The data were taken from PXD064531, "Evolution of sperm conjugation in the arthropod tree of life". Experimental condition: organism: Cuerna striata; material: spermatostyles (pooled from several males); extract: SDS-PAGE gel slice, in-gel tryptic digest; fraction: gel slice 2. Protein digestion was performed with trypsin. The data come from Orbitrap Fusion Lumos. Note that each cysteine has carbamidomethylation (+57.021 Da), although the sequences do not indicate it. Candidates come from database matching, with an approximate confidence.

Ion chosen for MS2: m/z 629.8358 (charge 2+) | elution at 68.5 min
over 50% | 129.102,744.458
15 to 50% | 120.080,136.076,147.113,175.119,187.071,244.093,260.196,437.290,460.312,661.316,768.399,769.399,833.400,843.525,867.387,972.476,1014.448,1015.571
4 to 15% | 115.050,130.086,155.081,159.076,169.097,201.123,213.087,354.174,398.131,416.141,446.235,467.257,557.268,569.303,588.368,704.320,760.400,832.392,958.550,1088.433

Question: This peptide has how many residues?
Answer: It has 13 residues.

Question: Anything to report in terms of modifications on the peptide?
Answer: Negative.

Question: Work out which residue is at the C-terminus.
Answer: Lysine (K).

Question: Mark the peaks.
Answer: y1+ +K (147.113) | y2+ +L (260.196) | y4+ +SI (460.312) | y5+ +Q (588.368) | y7+ +GV (744.458) | y8+ +V (843.525) | y9+ +D (958.550) | y10+ +G (1015.571) | b2+ +GG (115.050) | b3+ +E (244.093) | b5+ +GD (416.141) | y1-H2O+ (129.102) | y1-NH3+ (130.086) | b5-H2O+ (398.131)

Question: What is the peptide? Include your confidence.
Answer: GGEGDVGVQSILK (confident)

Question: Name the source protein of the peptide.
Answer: CFA20 domain-containing protein (g.34570, A0A1B6FGM5, Cuerna arida), residues 194 to 206.

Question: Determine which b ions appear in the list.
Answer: b2, b3 and b5.

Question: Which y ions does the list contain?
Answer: y1, y2, y4, y5, y7, y8, y9 and y10.

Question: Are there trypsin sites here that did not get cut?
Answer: Zero.